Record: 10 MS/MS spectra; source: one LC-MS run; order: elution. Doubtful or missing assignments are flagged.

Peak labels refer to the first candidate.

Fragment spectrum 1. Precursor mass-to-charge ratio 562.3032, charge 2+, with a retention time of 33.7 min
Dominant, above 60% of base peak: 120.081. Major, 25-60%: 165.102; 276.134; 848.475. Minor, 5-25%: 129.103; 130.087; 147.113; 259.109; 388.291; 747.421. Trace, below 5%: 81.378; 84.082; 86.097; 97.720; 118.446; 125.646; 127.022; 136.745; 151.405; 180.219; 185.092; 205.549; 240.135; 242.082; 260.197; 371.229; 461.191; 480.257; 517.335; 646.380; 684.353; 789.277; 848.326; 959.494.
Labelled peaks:
* 147.113 = y1
* 260.197 = y2
* 388.291 = y3
* 517.335 = y4
* 646.380 = y5
* 747.421 = y6
* 848.475 = y7
* 276.134 = b2
* 129.103 = y1-H2O
* 130.087 = y1-NH3
* 480.257 = y8-NH3^2+
* 259.109 = b2-NH3
* 371.229 = internal EKL
* 461.191 = internal TTEE
* 84.082 = immonium K-NH3
* 86.097 = immonium L/I
* 120.081 = immonium F
Ranking:
  FQTTEEKLK, near certain
Theoretical neutral mass: 1122.5921 Da
Explained intensity: 75%
Backbone bonds with an ion: 7 of 8
Residues the ladder does not order: F1-Q2

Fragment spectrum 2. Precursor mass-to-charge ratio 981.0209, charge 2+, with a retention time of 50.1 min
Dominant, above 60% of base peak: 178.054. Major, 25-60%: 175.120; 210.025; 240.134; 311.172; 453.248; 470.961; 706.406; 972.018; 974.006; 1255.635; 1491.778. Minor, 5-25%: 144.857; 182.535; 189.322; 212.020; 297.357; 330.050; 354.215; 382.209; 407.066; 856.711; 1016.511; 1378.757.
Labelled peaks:
* 175.120 = y1
* 1016.511 = y12
* 1255.635 = y15
* 240.134 = b3
* 311.172 = b4
* 382.209 = b5
* 453.248 = b6
* 706.406 = b8
* 1491.778 = y17-NH3
* 354.215 = a5
* 972.018 = parent-H2O^2+
Ranking:
  AAPAAAPRPAAPSAAATASAGGR, very likely
Theoretical neutral mass: 1960.0239 Da
Explained intensity: 50%
Backbone bonds with an ion: 7 of 22
Residues the ladder does not order: A1-P3, P7-R8, P9-A11, P12-G22

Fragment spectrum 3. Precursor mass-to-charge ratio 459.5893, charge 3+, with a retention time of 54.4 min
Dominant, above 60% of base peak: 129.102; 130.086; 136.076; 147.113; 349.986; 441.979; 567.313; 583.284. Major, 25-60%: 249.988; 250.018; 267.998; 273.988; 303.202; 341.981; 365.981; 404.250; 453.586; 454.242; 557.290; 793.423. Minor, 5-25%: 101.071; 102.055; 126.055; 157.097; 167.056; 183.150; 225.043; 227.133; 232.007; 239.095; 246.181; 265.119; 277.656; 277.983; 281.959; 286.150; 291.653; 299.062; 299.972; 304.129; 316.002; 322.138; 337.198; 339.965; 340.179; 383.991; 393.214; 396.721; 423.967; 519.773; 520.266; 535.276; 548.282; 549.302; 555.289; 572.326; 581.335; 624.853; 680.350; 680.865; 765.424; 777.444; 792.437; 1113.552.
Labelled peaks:
* 147.113 = y1
* 246.181 = y2
* 303.202 = y3
* 404.250 = y4
* 567.313 = y5
* 777.444 = y7
* 581.335 = y10^2+
* 624.853 = y11^2+
* 129.102 = y1-H2O
* 130.086 = y1-NH3
* 549.302 = y5-H2O
* 572.326 = y10-H2O^2+
* 454.242 = b4-NH3
* 227.133 = b4-H2O^2+
* 583.284 = b5-NH3
* 291.653 = b5-H2O^2+
* 340.179 = b6-H2O^2+
* 792.437 = b7-H2O
* 793.423 = b7-NH3
* 396.721 = b7-H2O^2+
* 557.290 = b10-H2O^2+
* 101.071 = a1
* 453.586 = parent-H2O^3+
* 157.097 = internal GV
* 265.119 = internal YT
* 286.150 = internal RE
* 304.129 = internal YTG-H2O
* 322.138 = internal YTG
* 102.055 = immonium E
* 136.076 = immonium Y
Ranking:
  QSVREPLYTGVK, near certain
Theoretical neutral mass: 1375.7460 Da
Explained intensity: 56%
Backbone bonds with an ion: 8 of 11
Residues the ladder does not order: V3-E5, P6-L7

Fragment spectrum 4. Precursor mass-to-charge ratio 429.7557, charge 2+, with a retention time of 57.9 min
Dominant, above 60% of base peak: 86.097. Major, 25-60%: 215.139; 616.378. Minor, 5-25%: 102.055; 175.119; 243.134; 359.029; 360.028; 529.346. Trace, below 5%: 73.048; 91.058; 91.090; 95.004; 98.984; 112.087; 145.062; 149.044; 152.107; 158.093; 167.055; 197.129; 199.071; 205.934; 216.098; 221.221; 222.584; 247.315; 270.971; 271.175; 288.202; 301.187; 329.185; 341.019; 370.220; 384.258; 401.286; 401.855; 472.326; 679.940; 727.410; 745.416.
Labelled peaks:
* 175.119 = y1
* 288.202 = y2
* 401.286 = y3
* 472.326 = y4
* 529.346 = y5
* 616.378 = y6
* 745.416 = y7
* 243.134 = b2
* 158.093 = y1-NH3
* 271.175 = y2-NH3
* 384.258 = y3-NH3
* 727.410 = y7-H2O
* 215.139 = a2
* 145.062 = internal SG
* 216.098 = internal SGA
* 329.185 = internal SGAL
* 86.097 = immonium L/I
* 102.055 = immonium E
* 112.087 = immonium R-NH3
Ranking:
  LESGALLR, near certain
Theoretical neutral mass: 857.4971 Da
Explained intensity: 82%
Backbone bonds with an ion: 7 of 7
Residues the ladder does not order: none

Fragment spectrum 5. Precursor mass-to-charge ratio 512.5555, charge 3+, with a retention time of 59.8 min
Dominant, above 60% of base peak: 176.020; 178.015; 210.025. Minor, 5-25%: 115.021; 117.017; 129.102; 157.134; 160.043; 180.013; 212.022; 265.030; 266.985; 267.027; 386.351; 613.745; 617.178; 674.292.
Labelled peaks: -
Ranking: no confident match

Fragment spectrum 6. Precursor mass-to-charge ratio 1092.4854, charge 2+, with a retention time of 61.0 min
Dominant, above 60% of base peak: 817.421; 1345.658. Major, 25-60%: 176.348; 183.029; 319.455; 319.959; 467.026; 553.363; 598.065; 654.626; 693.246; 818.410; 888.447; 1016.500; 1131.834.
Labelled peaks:
* 817.421 = y9
* 888.447 = y10
* 1016.500 = y12
* 1345.658 = y17
Ranking:
  QM(ox)EEYAAGGGASGAAPGSSSGGLR, toss-up

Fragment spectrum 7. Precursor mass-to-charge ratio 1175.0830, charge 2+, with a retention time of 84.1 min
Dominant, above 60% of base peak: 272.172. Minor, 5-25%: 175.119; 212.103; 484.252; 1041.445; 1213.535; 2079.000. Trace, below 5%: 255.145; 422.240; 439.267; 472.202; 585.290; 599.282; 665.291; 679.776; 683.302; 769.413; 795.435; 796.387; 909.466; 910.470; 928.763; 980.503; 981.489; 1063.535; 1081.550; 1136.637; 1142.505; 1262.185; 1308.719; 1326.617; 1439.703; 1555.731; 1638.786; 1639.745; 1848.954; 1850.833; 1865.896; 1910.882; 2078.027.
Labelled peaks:
* 175.119 = y1
* 272.172 = y2
* 484.252 = y4
* 599.282 = y5
* 1041.445 = y9
* 1142.505 = y10
* 1213.535 = y11
* 1326.617 = y12
* 1439.703 = y13
* 1910.882 = y18
* 439.267 = b4
* 795.435 = b8
* 910.470 = b9
* 1136.637 = b11
* 1308.719 = b13
* 1865.896 = b18
* 2078.027 = b20
* 255.145 = y2-NH3
* 422.240 = b4-NH3
* 212.103 = internal PN
* 472.202 = internal PSTAD
* 585.290 = internal PSTADI
Ranking:
  KVPNPSTADIIATPSEEDPDPR, near certain
Theoretical neutral mass: 2348.1496 Da
Explained intensity: 83%
Backbone bonds with an ion: 11 of 21
Residues the ladder does not order: K1-N4, P5-A8, P14-E17, P19-D20

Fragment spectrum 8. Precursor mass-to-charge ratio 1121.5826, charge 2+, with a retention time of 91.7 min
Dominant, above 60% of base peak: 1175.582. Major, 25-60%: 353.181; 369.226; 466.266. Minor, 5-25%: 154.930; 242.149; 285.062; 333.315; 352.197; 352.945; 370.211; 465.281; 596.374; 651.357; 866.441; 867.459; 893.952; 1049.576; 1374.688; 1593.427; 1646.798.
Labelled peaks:
* 369.226 = y3
* 651.357 = y6
* 866.441 = y8
* 1175.582 = y11
* 1374.688 = y13
* 1646.798 = y17
* 242.149 = b2
* 370.211 = b3
* 596.374 = b5
* 352.197 = b3-H2O
* 353.181 = b3-NH3
* 465.281 = b4-H2O
* 466.266 = b4-NH3
* 1049.576 = b11-H2O
Ranking:
  QLQLLGSGAAQPPDSQPGQPPR, very likely
Theoretical neutral mass: 2241.1502 Da
Explained intensity: 85%
Backbone bonds with an ion: 8 of 21
Residues the ladder does not order: Q1-L2, G6-A9, A10-Q11, P12-D14, S15-Q16, P17-Q19, P20-R22

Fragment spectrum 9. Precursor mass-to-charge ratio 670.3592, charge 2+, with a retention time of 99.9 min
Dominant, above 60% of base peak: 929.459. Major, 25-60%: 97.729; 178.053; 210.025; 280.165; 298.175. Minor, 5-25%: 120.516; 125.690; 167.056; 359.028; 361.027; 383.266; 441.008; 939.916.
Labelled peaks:
* 929.459 = y9
* 298.175 = b3
* 280.165 = b3-H2O
Ranking:
  LPSIPGAANSAWR, toss-up

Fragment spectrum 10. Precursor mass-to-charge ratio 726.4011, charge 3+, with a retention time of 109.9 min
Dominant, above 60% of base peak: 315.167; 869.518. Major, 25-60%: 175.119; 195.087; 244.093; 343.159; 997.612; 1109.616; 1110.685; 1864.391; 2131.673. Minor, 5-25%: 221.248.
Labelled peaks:
* 175.119 = y1
* 869.518 = y8
* 997.612 = y9
* 1110.685 = y10
* 244.093 = b3
* 343.159 = b4
* 315.167 = a4
* 195.087 = internal GH
Ranking:
  AGDVLMSGHGAAIKPGNVLTLR, very likely
Theoretical neutral mass: 2176.1787 Da
Explained intensity: 76%
Backbone bonds with an ion: 6 of 21
Residues the ladder does not order: A1-D3, L5-A12, P15-L21

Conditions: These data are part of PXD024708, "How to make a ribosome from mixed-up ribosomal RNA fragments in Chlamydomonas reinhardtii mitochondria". Sample organism: Chlamydomonas reinhardtii. The study characterises the mitochondrial ribosome of the green alga Chlamydomonas reinhardtii by biochemistry, cryo-EM, cryo-ET and amiRNA knockdowns. Mitoribosomes were isolated from purified mitochondria by sucrose density gradients, and gradient fractions were analysed by nanoLC-MS/MS to identify their protein composition. Only one run is deposited here. Enzyme: trypsin. The instrument in this experiment was Q Exactive.